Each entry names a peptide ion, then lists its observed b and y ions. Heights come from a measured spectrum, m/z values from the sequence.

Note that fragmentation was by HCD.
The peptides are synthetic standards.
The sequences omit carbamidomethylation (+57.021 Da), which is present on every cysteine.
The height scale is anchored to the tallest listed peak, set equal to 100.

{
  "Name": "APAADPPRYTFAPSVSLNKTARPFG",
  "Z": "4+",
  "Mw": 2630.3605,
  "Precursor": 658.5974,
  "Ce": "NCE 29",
  "peak_list": {"169.097": [21, "b2"], "223.108": [1, "y2"], "240.134": [12, "b3"], "311.171": [4, "b4"], "320.160": [5, "y3"], "388.724": [2, "y7²⁺"], "426.198": [12, "b5"], "445.746": [4, "y8²⁺"], "458.589": [1, "y13³⁺"], "476.262": [1, "y4"], "502.288": [1, "y9²⁺"], "545.804": [4, "y10²⁺"], "547.299": [5, "y5"], "594.296": [5, "b11²⁺"], "595.338": [1, "y11²⁺"], "629.814": [2, "b12²⁺"], "638.854": [1, "y12²⁺"], "648.346": [13, "y6"], "687.380": [10, "y13²⁺"], "721.857": [2, "b14²⁺"], "722.899": [1, "y14²⁺"], "736.064": [100, "y20³⁺"], "771.410": [2, "b22³⁺"], "774.406": [8, "y21³⁺"], "776.441": [4, "y7"], "796.433": [2, "y15²⁺"], "798.085": [15, "y22³⁺"], "821.764": [48, "y23³⁺"], "854.115": [7, "y24³⁺"], "890.484": [9, "y8"], "1003.568": [2, "y9"], "1103.592": [2, "y20²⁺"]}
}

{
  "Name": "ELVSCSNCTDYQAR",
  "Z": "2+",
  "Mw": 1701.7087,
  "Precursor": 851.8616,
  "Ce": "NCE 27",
  "peak_list": {"175.119": [11, "y1"], "243.134": [87, "b2"], "246.156": [24, "y2"], "342.202": [20, "b3"], "374.215": [22, "y3"], "429.234": [8, "b4"], "457.195": [1, "y7²⁺"], "514.217": [1, "y8²⁺"], "537.278": [29, "y4"], "557.733": [1, "y9²⁺"], "589.265": [4, "b5"], "637.748": [20, "y10²⁺"], "652.305": [21, "y5"], "676.297": [3, "b6"], "681.264": [30, "y11²⁺"], "730.798": [26, "y12²⁺"], "753.353": [32, "y6"], "787.340": [2, "y13²⁺"], "790.340": [2, "b7"], "913.383": [32, "y7"], "950.371": [1, "b8"], "1027.426": [37, "y8"], "1051.418": [1, "b9"], "1114.458": [69, "y9"], "1166.445": [3, "b10"], "1274.489": [39, "y10"], "1329.509": [1, "b11"], "1361.521": [100, "y11"], "1457.567": [1, "b12"], "1460.589": [14, "y12"]}
}

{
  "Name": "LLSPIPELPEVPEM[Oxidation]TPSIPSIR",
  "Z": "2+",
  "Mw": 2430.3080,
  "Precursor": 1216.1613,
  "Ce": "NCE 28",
  "peak_list": {"175.119": [7, "y1"], "314.207": [8, "b3"], "411.260": [15, "b4"], "472.288": [36, "y4"], "524.344": [23, "b5"], "622.321": [5, "y11²⁺"], "750.440": [13, "b7"], "769.457": [13, "y7"], "784.903": [26, "y14²⁺"], "841.445": [9, "y15²⁺"], "863.524": [33, "b8"], "870.504": [7, "y8"], "954.493": [100, "y17²⁺"], "1059.561": [36, "y19²⁺"], "1103.077": [15, "y20²⁺"], "1188.688": [18, "b11"], "1243.635": [70, "y11"], "1342.703": [11, "y12"], "1568.799": [90, "y14"], "1907.978": [24, "y17"]}
}

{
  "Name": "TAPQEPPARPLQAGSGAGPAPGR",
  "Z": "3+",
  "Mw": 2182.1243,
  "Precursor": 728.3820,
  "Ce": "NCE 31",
  "peak_list": {"173.092": [3, "b2"], "175.119": [2, "y1"], "270.145": [1, "b3"], "277.656": [1, "y6²⁺"], "329.193": [1, "y3"], "497.283": [2, "y5"], "527.246": [2, "b5"], "554.305": [3, "y6"], "625.342": [1, "y7"], "682.363": [3, "y8"], "780.424": [7, "y17²⁺"], "826.417": [3, "y10"], "828.950": [100, "y18²⁺"], "893.471": [28, "y19²⁺"], "897.454": [3, "y11"], "957.501": [7, "y20²⁺"], "1006.027": [10, "y21²⁺"], "1235.649": [1, "y14"]}
}

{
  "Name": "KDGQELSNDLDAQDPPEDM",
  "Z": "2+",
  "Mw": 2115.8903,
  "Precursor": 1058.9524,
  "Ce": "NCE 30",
  "peak_list": {"150.058": [1, "y1"], "244.129": [1, "b2"], "265.085": [1, "y2"], "491.181": [19, "y4"], "558.252": [2, "b5"], "588.233": [100, "y5"], "671.336": [6, "b6"], "703.260": [8, "y6"], "758.368": [2, "b7"], "872.411": [3, "b8"], "987.438": [5, "b9"], "1100.522": [4, "b10"], "1215.549": [5, "b11"], "1286.586": [3, "b12"], "1414.645": [3, "b13"], "1529.671": [10, "b14"]}
}

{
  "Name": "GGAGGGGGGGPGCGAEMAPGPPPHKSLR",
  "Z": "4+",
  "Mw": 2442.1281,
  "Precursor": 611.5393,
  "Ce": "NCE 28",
  "peak_list": {"115.050": [1, "b2"], "175.119": [2, "y1"], "186.087": [3, "b3"], "243.109": [2, "b4"], "300.130": [2, "b5"], "320.698": [1, "y5²⁺"], "357.152": [2, "b6"], "362.545": [15, "y10³⁺"], "369.224": [2, "y6²⁺"], "375.235": [2, "y3"], "386.224": [1, "y11³⁺"], "414.173": [1, "b7"], "417.751": [5, "y7²⁺"], "466.277": [27, "y8²⁺"], "471.195": [1, "b8"], "494.788": [15, "y9²⁺"], "503.330": [1, "y4"], "528.216": [1, "b9"], "543.314": [100, "y10²⁺"], "568.948": [1, "y16³⁺"], "578.833": [19, "y11²⁺"], "585.238": [5, "b10"], "620.307": [3, "y18³⁺"], "639.314": [1, "y19³⁺"], "644.353": [11, "y12²⁺"], "708.874": [13, "y13²⁺"], "737.442": [5, "y6"], "739.312": [4, "b12"], "744.393": [4, "y14²⁺"], "753.357": [1, "y25³⁺"], "772.904": [13, "y15²⁺"], "834.494": [9, "y7"], "852.919": [2, "y16²⁺"], "881.430": [1, "y17²⁺"], "899.342": [3, "b13"], "931.547": [3, "y8"], "956.364": [6, "b14"], "988.569": [4, "y9"], "1027.401": [4, "b15"], "1085.621": [6, "y10"], "1156.444": [12, "b16"], "1287.484": [1, "b17"], "1358.521": [1, "b18"]}
}

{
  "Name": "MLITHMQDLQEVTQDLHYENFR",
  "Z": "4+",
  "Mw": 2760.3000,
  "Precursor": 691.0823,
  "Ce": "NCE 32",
  "peak_list": {"175.119": [54, "y1"], "245.132": [86, "b2"], "322.187": [16, "y2"], "358.216": [15, "b3"], "433.201": [42, "y6²⁺"], "436.230": [17, "y3"], "485.728": [27, "b8²⁺"], "489.743": [27, "y7²⁺"], "542.270": [14, "b9²⁺"], "547.257": [21, "y8²⁺"], "565.273": [56, "y4"], "596.323": [16, "b5"], "606.299": [16, "b10²⁺"], "611.286": [48, "y9²⁺"], "661.810": [97, "y10²⁺"], "711.344": [72, "y11²⁺"], "728.336": [84, "y5"], "768.355": [42, "y18³⁺"], "775.865": [95, "y12²⁺"], "802.038": [23, "y19³⁺"], "839.732": [28, "y20³⁺"], "839.895": [25, "y13²⁺"], "865.395": [84, "y6"], "877.427": [31, "y21³⁺"], "970.448": [100, "b8"], "978.479": [29, "y7"], "1083.500": [47, "y17²⁺"], "1083.533": [47, "b9"], "1093.506": [31, "y8"], "1221.565": [30, "y9"], "1322.612": [28, "y10"]}
}

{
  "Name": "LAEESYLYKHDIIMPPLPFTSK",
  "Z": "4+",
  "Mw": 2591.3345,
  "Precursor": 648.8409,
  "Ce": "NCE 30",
  "peak_list": {"147.113": [8, "y1"], "185.128": [23, "b2"], "234.145": [6, "y2"], "290.160": [24, "y5²⁺"], "314.171": [6, "b3"], "335.193": [9, "y3"], "395.229": [6, "y7²⁺"], "443.214": [6, "b4"], "443.755": [97, "y8²⁺"], "482.261": [6, "y4"], "579.314": [100, "y5"], "601.971": [5, "b15³⁺"], "675.322": [34, "b11²⁺"], "692.398": [8, "y6"], "731.864": [32, "b12²⁺"], "788.406": [37, "b13²⁺"], "789.451": [45, "y7"], "853.927": [50, "b14²⁺"], "886.503": [60, "y8"], "1017.544": [7, "y9"]}
}